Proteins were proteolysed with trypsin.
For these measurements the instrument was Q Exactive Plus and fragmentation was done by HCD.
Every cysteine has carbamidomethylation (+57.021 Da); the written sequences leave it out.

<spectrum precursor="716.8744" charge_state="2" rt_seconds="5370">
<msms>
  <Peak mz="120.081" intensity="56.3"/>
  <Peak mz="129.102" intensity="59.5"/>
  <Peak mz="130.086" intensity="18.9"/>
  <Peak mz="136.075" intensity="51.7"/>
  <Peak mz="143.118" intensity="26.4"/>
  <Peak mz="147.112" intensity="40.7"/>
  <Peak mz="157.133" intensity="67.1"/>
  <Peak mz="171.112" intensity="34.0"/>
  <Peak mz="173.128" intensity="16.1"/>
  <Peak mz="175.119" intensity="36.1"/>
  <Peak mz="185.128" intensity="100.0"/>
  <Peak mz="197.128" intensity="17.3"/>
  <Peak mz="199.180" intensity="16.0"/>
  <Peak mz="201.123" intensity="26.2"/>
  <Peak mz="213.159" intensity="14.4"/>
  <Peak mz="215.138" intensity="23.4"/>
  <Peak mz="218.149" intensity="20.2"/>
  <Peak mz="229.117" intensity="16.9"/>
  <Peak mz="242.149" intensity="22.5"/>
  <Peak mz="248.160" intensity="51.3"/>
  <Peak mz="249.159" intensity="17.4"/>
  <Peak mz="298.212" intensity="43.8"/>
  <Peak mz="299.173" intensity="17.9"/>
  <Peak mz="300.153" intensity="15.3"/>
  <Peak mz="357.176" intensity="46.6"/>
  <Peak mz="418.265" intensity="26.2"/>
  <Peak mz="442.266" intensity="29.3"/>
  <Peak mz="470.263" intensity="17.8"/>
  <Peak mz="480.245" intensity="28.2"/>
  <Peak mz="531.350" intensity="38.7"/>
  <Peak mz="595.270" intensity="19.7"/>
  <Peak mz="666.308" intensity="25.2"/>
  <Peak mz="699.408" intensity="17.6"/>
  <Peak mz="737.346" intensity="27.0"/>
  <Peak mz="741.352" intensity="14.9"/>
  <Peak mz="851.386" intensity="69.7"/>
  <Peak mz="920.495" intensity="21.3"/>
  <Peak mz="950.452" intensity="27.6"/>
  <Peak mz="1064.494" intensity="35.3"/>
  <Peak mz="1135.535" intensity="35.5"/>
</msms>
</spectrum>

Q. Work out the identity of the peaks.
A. 147.112: y1 +K, 218.149: y2 +A, 480.245: y4 +FD, 595.270: y5 +D, 666.308: y6 +A, 737.346: y7 +A, 851.386: y8 +N, 950.452: y9 +V, 1064.494: y10 +N, 1135.535: y11 +A, 185.128: b2 +AL, 298.212: b3 +L, 129.102: y1-H2O, 130.086: y1-NH3, 201.123: y2-NH3, 157.133: a2, 299.173: internal-LAN, 120.081: imm. F

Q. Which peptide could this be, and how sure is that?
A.
* ALLANVNAADFDAK	99%

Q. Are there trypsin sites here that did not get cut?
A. The peptide contains none.

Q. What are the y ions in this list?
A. y1, y2, y4, y5, y6, y7, y8, y9, y10 and y11.

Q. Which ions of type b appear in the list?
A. b2 and b3.